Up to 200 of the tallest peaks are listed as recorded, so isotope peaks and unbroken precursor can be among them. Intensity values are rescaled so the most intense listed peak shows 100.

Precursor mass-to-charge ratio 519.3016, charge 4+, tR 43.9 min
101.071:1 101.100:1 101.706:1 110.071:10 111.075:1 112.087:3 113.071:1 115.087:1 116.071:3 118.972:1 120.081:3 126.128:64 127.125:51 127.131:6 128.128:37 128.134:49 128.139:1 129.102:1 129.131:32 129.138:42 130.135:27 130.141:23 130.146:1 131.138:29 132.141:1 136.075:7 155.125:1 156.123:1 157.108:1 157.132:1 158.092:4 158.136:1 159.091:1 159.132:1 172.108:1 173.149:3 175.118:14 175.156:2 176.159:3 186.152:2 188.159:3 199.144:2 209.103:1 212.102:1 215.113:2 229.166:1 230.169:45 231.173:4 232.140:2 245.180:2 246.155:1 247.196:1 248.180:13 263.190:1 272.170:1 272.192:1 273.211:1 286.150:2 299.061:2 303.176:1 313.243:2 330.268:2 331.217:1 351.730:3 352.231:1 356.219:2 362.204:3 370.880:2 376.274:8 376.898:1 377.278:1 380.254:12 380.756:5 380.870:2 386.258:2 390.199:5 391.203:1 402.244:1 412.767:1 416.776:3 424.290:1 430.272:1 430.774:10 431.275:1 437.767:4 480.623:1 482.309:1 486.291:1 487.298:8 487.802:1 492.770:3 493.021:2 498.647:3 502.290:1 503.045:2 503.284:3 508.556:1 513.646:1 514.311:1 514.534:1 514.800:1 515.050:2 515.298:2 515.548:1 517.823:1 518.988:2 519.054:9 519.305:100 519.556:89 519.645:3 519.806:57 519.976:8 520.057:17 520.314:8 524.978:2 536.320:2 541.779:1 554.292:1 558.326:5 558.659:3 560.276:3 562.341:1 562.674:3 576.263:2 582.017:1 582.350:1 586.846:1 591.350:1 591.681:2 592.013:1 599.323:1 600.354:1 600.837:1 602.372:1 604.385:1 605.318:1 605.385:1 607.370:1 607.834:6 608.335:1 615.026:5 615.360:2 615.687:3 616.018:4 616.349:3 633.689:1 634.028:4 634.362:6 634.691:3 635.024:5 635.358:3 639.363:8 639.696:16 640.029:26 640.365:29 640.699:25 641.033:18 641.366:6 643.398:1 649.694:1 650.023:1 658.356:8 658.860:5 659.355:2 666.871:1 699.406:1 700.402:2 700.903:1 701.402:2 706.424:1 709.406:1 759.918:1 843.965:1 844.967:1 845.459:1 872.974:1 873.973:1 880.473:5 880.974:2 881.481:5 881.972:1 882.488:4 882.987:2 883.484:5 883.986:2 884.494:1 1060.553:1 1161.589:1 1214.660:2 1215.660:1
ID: (+229.16)-C(+57.02)IK(+229.16)PNEDK(+229.16)VAGR
Probability: 90%
Modifications: a TMT 6/10/11-plex tag on the N-terminus, carbamidomethylation on C1, a TMT 6/10/11-plex tag on K3 and a TMT 6/10/11-plex tag on K8
Chemical formula: C81[13C]12H159N22[15N]3O25S
Theoretical neutral mass: 2073.1973 Da
Bonds covered: 10 of 11
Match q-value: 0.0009
Source protein: Unconventional myosin-Ig (Myo1g, Q5SUA5)
Position in protein: 607-618
Organism: Mus musculus
Observed mass: 2073.177 Da
Order taken from the database: P4-N5
Peaks accounted for: y1 = 175.12, y2 = 232.14, y3 = 303.18, y4 = 402.24, y5^2 = 380.25, y6^2 = 437.77, y7^2 = 502.29, y9 = 1214.66, y9^2 = 607.83, y11^3 = 562.34, b1 = 390.20, b2 = 503.28, b3^2 = 430.77, b5^2 = 536.32, b6^2 = 600.84, b7^2 = 658.36, b8^3 = 558.33, b9^3 = 591.35, b10^3 = 615.03, b11^3 = 634.03, y1-H2O = 157.11, y1-NH3 = 158.09, y2-NH3 = 215.11, y3-NH3 = 286.15, y9-NH3^2 = 599.32, a1 = 362.20, precursor-H2O^4 = 514.80, precursor-NH3^4 = 515.05, precursor^4 = 519.31, int(DK(+229.16)VA) = 643.40, int(EDK(+229.16)V) = 701.40, immonium R-NH3 = 112.09, cleaved tag = 230.17, reporter = 126.13, reporter = 127.13, reporter = 127.13, reporter = 128.13, reporter = 128.13, reporter = 128.14, reporter = 129.13, reporter = 129.14, reporter = 130.14, reporter = 130.14, reporter = 130.15, reporter = 131.14, reporter iso1 = 132.14, cleaved tag iso1 = 231.17, y5^2 iso1 = 380.76, b1 iso1 = 391.20, b3^2 iso1 = 431.28, precursor-NH3^4 iso1 = 515.30, precursor-NH3^4 iso2 = 515.55, precursor^4 iso1 = 519.56, precursor^4 iso2 = 519.81, precursor^4 iso3 = 520.06, b8^3 iso1 = 558.66, y9^2 iso1 = 608.34, b10^3 iso1 = 615.36, b11^3 iso1 = 634.36, b7^2 iso1 = 658.86, y9 iso1 = 1215.66

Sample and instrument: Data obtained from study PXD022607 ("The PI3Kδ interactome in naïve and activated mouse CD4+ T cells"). Species sampled: Mus musculus. Sample details: material: CD4+ T cell blasts; extract: streptavidin affinity purification; mixed: p110δ-AviTag vs control pull-down, unstimulated vs TCR-stimulated. For digestion, trypsin was used. For these measurements the instrument was Q Exactive Plus and fragmentation was done by HCD.